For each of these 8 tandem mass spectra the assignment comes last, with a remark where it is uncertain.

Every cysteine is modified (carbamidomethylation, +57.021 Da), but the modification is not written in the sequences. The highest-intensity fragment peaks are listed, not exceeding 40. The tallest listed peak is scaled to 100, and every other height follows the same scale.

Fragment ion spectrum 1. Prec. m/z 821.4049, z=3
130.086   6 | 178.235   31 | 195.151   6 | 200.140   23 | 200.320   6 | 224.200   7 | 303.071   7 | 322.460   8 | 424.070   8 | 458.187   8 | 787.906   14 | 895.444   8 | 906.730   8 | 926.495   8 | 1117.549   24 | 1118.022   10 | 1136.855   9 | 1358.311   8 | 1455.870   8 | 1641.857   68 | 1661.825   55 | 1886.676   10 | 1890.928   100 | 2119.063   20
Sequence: NLDDITQSYSPTGEERPGTKPR picked at isotope +1
Conf.: 90%
Runners-up: none in contention
Calculated mass: 2460.1881 Da; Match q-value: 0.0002; Organism: Trichoplusia ni; Neutral mass: 2461.193 Da (M+1 peak); Order not fixed by the main ion series: N1-L2, Y9-R22
Interpreted peaks: 1890.928 -> y17, 1661.825 -> y15, 1117.549 -> y20++, 200.140 -> a2, 2119.063 -> y19, 787.906 -> y14++, 458.187 -> b4, 895.444 -> y16++

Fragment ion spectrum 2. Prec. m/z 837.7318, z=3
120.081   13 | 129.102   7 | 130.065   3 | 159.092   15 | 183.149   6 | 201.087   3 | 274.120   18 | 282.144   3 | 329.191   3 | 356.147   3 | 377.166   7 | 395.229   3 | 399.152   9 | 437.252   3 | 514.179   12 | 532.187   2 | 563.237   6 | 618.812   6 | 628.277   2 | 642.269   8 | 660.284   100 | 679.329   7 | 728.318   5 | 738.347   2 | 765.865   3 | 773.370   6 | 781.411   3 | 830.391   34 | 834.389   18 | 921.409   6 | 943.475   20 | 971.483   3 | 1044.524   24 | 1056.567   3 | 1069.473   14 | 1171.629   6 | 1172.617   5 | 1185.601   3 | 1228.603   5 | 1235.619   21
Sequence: KQPT[Phospho]PPPDQWAEILGIPGEDDK
Conf.: 85%
Runners-up: none in contention
Calculated mass: 2510.1730 Da; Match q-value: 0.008; Organism: Trichoplusia ni; Neutral mass: 2510.174 Da; Order not fixed by the main ion series: K1-Q9, G18-E19, D20-K22
Interpreted peaks: 660.284 -> y6, 830.391 -> y8, 943.475 -> y9, 159.092 -> immonium W, 1069.473 -> b9, 120.081 -> b2-H2O++, 514.179 -> internal-PGEDD, 399.152 -> internal-PGED, 642.269 -> y6-H2O, 129.102 -> y1-H2O, 679.329 -> b12-H3PO4++, 377.166 -> y3, 773.370 -> y7, 563.237 -> y5, 1228.603 -> b11-H3PO4, 728.318 -> b12++, 437.252 -> b4-H3PO4, 201.087 -> internal-AE, 1185.601 -> y11, 1056.567 -> y10, 628.277 -> b10++

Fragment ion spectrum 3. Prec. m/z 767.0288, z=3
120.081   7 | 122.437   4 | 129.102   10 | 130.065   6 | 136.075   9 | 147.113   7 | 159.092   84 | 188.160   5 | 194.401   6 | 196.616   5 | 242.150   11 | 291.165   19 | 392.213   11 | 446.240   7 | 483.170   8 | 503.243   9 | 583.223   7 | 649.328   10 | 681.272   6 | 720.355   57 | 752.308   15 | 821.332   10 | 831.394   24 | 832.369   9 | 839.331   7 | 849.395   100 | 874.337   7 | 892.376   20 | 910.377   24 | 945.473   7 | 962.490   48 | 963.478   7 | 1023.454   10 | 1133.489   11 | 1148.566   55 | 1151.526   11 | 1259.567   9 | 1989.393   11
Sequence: YSTDP[Oxidation]TASALQWLEAEQTSGK
Conf.: 40%
Runners-up: none in contention
Neutral mass: 2298.065 Da
Interpreted peaks: 849.395 -> y8, 159.092 -> immonium W, 720.355 -> y7, 1148.566 -> y10, 962.490 -> y9, 910.377 -> b9, 831.394 -> y8-H2O, 892.376 -> b9-H2O, 291.165 -> y3, 752.308 -> b7, 1151.526 -> b11, 1133.489 -> b11-H2O, 392.213 -> y4, 242.150 -> internal-LQ, 649.328 -> y6, 129.102 -> y1-H2O, 821.332 -> b8-H2O, 1023.454 -> b10, 503.243 -> y5-NH3, 1259.567 -> y11-NH3, 832.369 -> y8-NH3, 136.075 -> immonium Y, 839.331 -> b8, 147.113 -> y1, 681.272 -> b6

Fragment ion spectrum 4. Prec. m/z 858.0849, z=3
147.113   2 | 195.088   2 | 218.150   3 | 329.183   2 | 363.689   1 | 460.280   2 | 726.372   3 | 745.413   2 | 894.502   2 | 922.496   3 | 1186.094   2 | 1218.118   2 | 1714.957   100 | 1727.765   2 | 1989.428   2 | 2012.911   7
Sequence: HGFIRDPVCM[Oxidation]GPENTVADVLEAK picked at isotope +1
Conf.: 85%
Runners-up: none in contention
Calculated mass: 2570.2257 Da; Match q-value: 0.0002; Organism: Trichoplusia ni; Neutral mass: 2571.233 Da (M+1 peak); Order not fixed by the main ion series: H1-G2, F3-D6, P7-V8, C9-T15, A17-D18, L20-E21
Interpreted peaks: 2012.911 -> b18, 218.150 -> y2, 922.496 -> b8, 726.372 -> b6, 329.183 -> y3-H2O, 745.413 -> y7, 195.088 -> b2, 460.280 -> y4, 147.113 -> y1, 894.502 -> a8, 1727.765 -> b15, 363.689 -> b6++

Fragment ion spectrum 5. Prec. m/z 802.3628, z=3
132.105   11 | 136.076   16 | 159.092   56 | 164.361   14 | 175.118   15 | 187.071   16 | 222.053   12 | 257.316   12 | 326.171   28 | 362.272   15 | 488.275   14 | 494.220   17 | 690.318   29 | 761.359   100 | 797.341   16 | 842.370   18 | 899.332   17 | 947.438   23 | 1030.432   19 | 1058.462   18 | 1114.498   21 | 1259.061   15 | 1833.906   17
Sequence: EGMVTM[Oxidation]HDILDAQWAYENHK picked at isotope +1
Conf.: 55%
Runners-up: EGM[Oxidation]VTMHDILDAQWAYENHK picked at isotope +1 (prob. 35%)
Neutral mass: 2404.067 Da (M+1 peak)
Interpreted peaks, taking the likeliest candidate: 761.359 -> y6, 159.092 -> immonium W, 690.318 -> y5, 947.438 -> y7, 1030.432 -> b9, 1058.462 -> y8-NH3, 899.332 -> b8-H2O, 136.076 -> immonium Y, 187.071 -> b2

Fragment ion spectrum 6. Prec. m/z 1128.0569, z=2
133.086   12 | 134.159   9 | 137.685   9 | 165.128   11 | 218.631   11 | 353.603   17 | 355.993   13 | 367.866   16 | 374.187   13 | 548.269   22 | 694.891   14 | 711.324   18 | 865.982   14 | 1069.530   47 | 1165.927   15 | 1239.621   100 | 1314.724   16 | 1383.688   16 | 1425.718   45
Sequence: SENSALNLWGLSSALYGSGEAK picked at isotope +1
Conf.: 60%
Runners-up: none in contention
Neutral mass: 2254.099 Da (M+1 peak)
Interpreted peaks: 1239.621 -> y13, 1069.530 -> y11, 1425.718 -> y14, 548.269 -> y6, 711.324 -> y7

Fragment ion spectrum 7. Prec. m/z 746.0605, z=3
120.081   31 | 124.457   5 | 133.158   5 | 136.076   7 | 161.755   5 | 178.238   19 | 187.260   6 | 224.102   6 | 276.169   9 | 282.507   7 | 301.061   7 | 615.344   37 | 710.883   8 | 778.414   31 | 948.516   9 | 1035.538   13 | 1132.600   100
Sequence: EINIASVATGFPSGLYPLETR picked at isotope +1
Conf.: 90%
Runners-up: none in contention
Calculated mass: 2234.1583 Da; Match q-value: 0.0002; Organism: Trichoplusia ni; Neutral mass: 2235.160 Da (M+1 peak); Order not fixed by the main ion series: E1-F11, G14-L15, P17-E19, T20-R21
Interpreted peaks: 1132.600 -> y10, 615.344 -> y5, 778.414 -> y6, 120.081 -> immonium F, 1035.538 -> y9, 276.169 -> y2, 948.516 -> y8, 136.076 -> immonium Y

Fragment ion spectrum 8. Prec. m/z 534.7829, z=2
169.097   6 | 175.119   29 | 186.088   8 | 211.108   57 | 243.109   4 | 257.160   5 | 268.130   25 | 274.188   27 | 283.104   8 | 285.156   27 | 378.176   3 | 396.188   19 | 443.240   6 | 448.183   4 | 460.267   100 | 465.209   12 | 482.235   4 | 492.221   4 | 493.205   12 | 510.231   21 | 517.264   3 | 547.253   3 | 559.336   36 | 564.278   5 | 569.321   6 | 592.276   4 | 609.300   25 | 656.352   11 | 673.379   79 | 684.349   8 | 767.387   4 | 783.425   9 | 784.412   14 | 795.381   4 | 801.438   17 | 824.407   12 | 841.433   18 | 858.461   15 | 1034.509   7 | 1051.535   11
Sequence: LN[Ammonia-loss]GQNVWVR
Conf.: 70%
Runners-up: none in contention
Neutral mass: 1067.551 Da
Interpreted peaks: 460.267 -> y3, 673.379 -> y5, 211.108 -> b2, 559.336 -> y4, 175.119 -> y1, 274.188 -> y2, 268.130 -> b3, 609.300 -> b6, 510.231 -> b5, 396.188 -> b4, 841.433 -> y7-NH3, 801.438 -> y6, 858.461 -> y7, 784.412 -> y6-NH3, 493.205 -> b5-NH3, 656.352 -> y5-NH3, 186.088 -> internal-GQ, 283.104 -> internal-N[Ammonia-loss]GQ, 443.240 -> y3-NH3, 257.160 -> y2-NH3, 492.221 -> b5-H2O, 243.109 -> internal-QN, 795.381 -> b7, 482.235 -> a5, 767.387 -> a7, 592.276 -> b6-NH3, 378.176 -> b4-H2O

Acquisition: Species listed for the study: Spodoptera frugiperda and Trichoplusia ni. Protease for the digest: trypsin. These are deconvoluted peaks, so an ion of higher charge, the precursor included, can appear at its 1+ m/z.